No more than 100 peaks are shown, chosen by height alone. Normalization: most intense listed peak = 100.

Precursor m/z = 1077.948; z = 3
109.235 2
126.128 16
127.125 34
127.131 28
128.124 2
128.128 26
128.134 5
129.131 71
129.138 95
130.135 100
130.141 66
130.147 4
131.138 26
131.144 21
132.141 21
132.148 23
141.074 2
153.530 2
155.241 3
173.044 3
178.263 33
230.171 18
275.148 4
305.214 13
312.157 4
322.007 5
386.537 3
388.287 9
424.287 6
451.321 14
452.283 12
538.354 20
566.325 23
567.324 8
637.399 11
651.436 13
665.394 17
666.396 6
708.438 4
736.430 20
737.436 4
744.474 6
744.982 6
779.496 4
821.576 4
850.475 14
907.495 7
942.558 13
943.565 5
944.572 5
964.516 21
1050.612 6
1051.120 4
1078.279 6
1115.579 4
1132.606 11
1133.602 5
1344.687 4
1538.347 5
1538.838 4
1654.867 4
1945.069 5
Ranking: {"(+304.21)-FNVANGGPAPDVVSDK(+304.21)IYQISK(+304.21)": 0.99}
Source protein: Phosphoglucomutase-like protein 5 (Pgm5, Q8BZF8)
Position in protein: 136-157
Organism: Mus musculus
Precursor neutral mass: 3230.822 Da
Order not shown by the fragments: P8-A9, P10-D11, V12-D15, K16-I17
Annotation: 451.321: y_1 +K(+304.21), 538.354: y_2 +S, 651.436: y_3 +I, 779.496: y_4 +Q, 942.558: y_5 +Y, 744.474: y_7++ +K(+304.21)I, 944.572: y_11++, 1050.612: y_13++ +PD, 452.283: b_1 +(+304.21)-F, 566.325: b_2 +N, 665.394: b_3 +V, 736.430: b_4 +A, 850.475: b_5 +N, 907.495: b_6 +G, 964.516: b_7 +G, 1132.606: b_9 +PA, 1344.687: b_11 +PD, 1115.579: b_9-NH3, 424.287: a_1, 637.399: a_3, 708.438: a_4, 312.157: PDV internal, 305.214: whole tag, 126.128: tag reporter, 127.125: tag reporter, 127.131: tag reporter, 128.124: tag reporter, 128.128: tag reporter, 128.134: tag reporter, 129.131: tag reporter, 129.138: tag reporter, 130.135: tag reporter, 130.141: tag reporter, 130.147: tag reporter, 131.138: tag reporter, 131.144: tag reporter, 132.141: tag reporter, 132.148: tag reporter, 567.324: b_2 M+1, 666.396: b_3 M+1, 737.436: b_4 M+1, 744.982: y_7++ M+1, 943.565: y_5 M+1, 1051.120: y_13++ M+1, 1133.602: b_9 M+1

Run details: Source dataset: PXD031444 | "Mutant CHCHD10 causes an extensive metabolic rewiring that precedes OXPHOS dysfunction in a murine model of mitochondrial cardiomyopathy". The origin of the sample is Mus musculus. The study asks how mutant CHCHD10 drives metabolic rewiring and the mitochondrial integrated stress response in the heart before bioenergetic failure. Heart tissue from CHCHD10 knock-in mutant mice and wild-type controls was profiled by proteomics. Sample details: material: heart. The digest was prepared with trypsin. MS instrument: Orbitrap Fusion Lumos | fragmentation: HCD.